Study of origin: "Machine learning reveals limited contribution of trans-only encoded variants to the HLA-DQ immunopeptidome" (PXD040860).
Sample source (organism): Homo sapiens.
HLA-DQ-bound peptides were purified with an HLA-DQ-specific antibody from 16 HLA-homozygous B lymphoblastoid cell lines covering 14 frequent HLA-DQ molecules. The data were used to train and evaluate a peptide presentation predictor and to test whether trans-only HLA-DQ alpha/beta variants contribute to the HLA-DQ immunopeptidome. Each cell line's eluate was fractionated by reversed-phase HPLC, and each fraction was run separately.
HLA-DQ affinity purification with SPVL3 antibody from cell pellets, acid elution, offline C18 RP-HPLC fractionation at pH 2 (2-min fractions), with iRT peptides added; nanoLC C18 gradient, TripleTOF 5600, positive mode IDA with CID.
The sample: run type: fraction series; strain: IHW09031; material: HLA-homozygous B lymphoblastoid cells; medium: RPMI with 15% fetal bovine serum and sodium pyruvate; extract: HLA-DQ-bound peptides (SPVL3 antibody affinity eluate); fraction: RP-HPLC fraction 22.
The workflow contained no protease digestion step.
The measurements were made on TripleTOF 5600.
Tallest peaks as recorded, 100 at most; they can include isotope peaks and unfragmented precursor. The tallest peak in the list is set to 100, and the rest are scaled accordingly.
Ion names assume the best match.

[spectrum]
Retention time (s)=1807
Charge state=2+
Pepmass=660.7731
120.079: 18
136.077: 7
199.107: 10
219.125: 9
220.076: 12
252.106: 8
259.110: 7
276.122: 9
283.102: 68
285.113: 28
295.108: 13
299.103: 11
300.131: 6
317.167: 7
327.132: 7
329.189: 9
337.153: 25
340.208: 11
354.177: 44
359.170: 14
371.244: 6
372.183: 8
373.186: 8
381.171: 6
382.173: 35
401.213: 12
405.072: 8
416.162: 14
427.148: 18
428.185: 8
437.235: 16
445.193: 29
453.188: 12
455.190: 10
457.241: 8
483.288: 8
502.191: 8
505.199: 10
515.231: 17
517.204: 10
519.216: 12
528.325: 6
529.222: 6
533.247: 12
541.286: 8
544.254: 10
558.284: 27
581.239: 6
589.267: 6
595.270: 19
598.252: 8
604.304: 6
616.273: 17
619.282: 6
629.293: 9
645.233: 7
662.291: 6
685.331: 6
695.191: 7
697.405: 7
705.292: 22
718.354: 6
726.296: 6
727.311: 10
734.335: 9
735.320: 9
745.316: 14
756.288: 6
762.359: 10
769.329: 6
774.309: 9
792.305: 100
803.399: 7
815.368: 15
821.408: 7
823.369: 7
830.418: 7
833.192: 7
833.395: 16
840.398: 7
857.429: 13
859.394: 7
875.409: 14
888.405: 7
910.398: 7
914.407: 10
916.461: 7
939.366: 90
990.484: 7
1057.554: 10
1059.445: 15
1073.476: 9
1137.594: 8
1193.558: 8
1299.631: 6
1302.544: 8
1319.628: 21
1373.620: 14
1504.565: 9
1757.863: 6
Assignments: 416.162 y3; 515.231 y4; 792.305 y7; 939.366 y8; 283.102 b3; 382.173 b4; 616.273 b6; 598.252 b6-H2O; 354.177 a4; 120.079 F immonium
Best hit: [Gln->pyro-Glu]-QGNVFSCSVMHE (very strong)
Formula: C55H81N15O19S2
Calculated monoisotopic mass: 1319.5275 Da
Precursor error: +3.2 ppm
Bonds covered: 6 of 11
Neutral mass: 1319.532 Da